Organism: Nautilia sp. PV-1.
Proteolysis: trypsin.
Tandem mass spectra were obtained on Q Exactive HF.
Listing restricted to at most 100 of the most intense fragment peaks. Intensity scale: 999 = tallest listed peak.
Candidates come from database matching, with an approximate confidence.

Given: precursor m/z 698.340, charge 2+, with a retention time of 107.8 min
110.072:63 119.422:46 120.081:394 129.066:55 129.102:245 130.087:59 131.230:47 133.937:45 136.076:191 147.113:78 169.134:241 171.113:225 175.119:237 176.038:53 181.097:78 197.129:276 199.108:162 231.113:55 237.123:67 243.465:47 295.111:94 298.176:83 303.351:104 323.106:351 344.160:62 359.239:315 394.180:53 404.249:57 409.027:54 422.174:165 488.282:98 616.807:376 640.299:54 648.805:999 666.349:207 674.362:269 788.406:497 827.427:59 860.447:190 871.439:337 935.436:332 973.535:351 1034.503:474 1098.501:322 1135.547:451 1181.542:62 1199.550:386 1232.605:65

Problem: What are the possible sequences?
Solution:
* VPTYM(+15.99)NWEALR	99%

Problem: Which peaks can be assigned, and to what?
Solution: 648.805 = y10^2+, 788.406 = y6, 1034.503 = y8-CH4SO, 1135.547 = y9-CH4SO, 1199.550 = y9, 616.807 = y10-CH4SO^2+, 871.439 = y7-CH4SO, 935.436 = y7, 1098.501 = y8, 359.239 = y3, 197.129 = b2, 674.362 = y5, 169.134 = a2, 175.119 = y1, 171.113 = internal-PT-CO, 136.076 = immonium Y, 199.108 = internal-PT, 488.282 = y4, 298.176 = b3, 181.097 = internal-PT-H2O, 1232.605 = y10-CH4SO, 1181.542 = y9-H2O, 640.299 = y10-NH3^2+

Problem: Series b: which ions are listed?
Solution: b2 and b3.

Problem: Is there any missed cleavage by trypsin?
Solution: No missed cleavages.

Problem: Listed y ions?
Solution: y1, y3, y4, y5, y6, y7, y8, y9 and y10.

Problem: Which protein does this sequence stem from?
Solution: Carbon monoxide-induced hydrogenase, large subunit (NAMH_1057, B9L9Z8, Nautilia profundicola), residues 322 to 332.